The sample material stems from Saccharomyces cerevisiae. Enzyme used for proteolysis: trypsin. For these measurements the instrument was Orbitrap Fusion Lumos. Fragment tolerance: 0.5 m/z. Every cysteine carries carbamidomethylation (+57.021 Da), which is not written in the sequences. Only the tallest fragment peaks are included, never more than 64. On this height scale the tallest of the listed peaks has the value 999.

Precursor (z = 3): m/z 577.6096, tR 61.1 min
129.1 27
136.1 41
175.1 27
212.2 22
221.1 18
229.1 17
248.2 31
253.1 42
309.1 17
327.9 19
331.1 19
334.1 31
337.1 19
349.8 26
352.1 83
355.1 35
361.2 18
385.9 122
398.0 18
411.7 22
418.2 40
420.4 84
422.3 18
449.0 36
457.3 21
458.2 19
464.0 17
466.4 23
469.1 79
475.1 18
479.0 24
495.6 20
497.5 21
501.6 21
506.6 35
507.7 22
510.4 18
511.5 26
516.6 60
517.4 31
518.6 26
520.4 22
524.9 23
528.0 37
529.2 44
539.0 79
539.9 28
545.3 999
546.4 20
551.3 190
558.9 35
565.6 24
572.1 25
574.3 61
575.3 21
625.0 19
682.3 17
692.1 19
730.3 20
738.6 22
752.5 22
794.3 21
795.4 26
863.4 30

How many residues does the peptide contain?
Residue count: 15.

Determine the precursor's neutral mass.
By the relation M = (m/z − 1.00728) × 3, M is 1729.807 Da.

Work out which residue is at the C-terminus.
The residue is arginine (R).

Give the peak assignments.
y1 +R at 175.1, y4 +SVG at 418.2, y6 +GV at 574.3, y8 +GY at 794.3, b6²⁺ at 385.9, y9-H3PO4 at 863.4, b7-H3PO4²⁺ at 420.4, b10-H3PO4²⁺ at 558.9, parent-H3PO4³⁺ at 545.3, imm(Y) at 136.1, y6 iso1 at 575.3

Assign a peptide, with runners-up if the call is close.
LDRNRDS(+79.97)GYGVSVGR
Confidence: 0.99
Other candidates: none close

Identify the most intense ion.
The identity of the m/z 545.3 peak is parent-H3PO4³⁺: the whole peptide after loss of phosphoric acid.

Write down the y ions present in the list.
y1, y4, y6 and y8.